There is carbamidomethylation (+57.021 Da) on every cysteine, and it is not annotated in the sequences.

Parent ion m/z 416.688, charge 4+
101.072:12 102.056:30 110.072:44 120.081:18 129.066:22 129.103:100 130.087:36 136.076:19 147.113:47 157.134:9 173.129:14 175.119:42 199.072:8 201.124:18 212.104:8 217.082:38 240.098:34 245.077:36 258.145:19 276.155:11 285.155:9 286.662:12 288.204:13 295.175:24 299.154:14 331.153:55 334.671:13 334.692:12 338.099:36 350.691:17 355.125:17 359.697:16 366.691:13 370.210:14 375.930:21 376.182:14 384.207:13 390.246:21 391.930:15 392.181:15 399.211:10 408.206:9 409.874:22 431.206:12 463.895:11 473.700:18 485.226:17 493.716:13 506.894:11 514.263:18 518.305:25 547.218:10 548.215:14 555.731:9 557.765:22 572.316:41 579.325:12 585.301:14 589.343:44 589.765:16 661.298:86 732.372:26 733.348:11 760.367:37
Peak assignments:
129.103,y1-H2O
147.113,y1
110.072,H immonium
130.087,y1-NH3
240.098,b2-H2O
102.056,a1
557.765,y9-CH4SO(2+)
258.145,y2-H2O
355.125,b3-H2O
589.765,y9(2+)
431.206,y10(3+)
101.072,Q immonium
276.155,y2
555.731,b9-H2O(2+)
Top hit: EQDIKDHDM[+15.9949]M[+15.9949]LEK
P(correct): 0.90
Not ruled out: n/a
Molecular formula: C67H110N18O27S2
Monoisotopic mass: 1662.7229 Da
Backbone bonds with an ion: 4 of 12
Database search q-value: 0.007
From protein: Guanylate-binding protein 9 (Gbp9, Q8BTS3)
Protein positions: 535-547
Protein's organism: Mus musculus
Measured neutral mass: 1662.723 Da

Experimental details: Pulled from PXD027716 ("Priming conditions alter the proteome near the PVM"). Taxon: Mus musculus. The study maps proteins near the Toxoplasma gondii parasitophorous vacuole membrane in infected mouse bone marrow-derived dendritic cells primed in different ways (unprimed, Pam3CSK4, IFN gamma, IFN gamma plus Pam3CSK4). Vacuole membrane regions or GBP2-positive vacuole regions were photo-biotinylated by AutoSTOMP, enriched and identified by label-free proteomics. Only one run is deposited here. The proteins had been digested by trypsin. Instrument: Q Exactive HF; fragmentation: HCD.